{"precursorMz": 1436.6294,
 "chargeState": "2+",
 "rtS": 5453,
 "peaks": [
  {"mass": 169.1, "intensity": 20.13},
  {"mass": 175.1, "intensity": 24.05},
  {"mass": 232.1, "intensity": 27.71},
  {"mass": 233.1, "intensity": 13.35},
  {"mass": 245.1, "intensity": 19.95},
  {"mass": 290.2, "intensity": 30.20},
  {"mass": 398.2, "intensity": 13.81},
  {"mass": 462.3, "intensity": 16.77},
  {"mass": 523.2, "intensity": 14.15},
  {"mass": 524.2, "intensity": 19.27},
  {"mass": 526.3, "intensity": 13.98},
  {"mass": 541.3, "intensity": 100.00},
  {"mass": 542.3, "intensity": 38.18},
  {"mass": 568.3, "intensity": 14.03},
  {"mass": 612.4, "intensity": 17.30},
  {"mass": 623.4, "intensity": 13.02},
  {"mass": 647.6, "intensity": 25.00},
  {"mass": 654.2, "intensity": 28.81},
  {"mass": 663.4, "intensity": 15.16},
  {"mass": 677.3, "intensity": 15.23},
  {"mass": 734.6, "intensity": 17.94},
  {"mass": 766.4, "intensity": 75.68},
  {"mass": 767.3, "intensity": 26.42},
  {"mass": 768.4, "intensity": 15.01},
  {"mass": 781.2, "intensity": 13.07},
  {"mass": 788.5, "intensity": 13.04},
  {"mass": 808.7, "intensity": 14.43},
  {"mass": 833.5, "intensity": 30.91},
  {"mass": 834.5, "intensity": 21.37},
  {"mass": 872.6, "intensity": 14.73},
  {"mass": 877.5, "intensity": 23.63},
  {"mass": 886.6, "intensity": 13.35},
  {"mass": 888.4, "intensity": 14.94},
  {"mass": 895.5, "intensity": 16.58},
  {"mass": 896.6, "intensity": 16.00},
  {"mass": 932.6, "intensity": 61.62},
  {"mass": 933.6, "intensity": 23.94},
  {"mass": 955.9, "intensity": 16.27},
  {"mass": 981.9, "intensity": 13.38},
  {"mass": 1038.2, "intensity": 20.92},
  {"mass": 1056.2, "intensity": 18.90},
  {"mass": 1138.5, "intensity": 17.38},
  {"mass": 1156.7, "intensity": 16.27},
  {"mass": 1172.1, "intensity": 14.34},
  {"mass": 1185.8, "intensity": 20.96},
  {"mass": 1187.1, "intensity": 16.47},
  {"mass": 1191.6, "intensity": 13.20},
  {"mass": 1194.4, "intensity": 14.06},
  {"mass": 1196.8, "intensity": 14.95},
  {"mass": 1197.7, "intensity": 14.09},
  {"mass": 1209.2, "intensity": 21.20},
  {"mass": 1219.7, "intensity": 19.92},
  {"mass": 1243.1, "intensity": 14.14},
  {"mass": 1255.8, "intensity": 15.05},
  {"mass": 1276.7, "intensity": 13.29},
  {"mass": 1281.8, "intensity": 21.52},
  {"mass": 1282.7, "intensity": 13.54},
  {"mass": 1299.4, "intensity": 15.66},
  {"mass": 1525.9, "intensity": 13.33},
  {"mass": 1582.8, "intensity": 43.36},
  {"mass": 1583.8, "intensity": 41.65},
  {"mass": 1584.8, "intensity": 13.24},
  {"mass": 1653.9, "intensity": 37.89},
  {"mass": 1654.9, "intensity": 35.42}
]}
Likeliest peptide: GM[Oxidation]DGLDLSGEEVAGPFGSLEEPTYDDR 90%
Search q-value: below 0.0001
Observed mass: 2871.244 Da
Fragment annotation:
* 175.1 = y1
* 290.2 = y2
* 462.3 = a5
* 568.3 = y4
* 766.4 = y6
* 767.3 = y6 iso1
* 895.5 = y7
* 932.6 = y17-H2O^2
* 1191.6 = a12
* 1219.7 = b12
* 1281.8 = y11
* 1282.7 = y11 iso1
* 1525.9 = y13
* 1582.8 = y14
* 1583.8 = y14 iso1
* 1653.9 = y15
* 1654.9 = y15 iso1

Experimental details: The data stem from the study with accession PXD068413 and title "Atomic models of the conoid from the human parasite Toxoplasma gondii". The sample analysed here came from Toxoplasma gondii. Digestion: trypsin. The mass spectrometer used for acquisition was Orbitrap Eclipse. Fragment masses are of low resolution, good to about 0.5 m/z.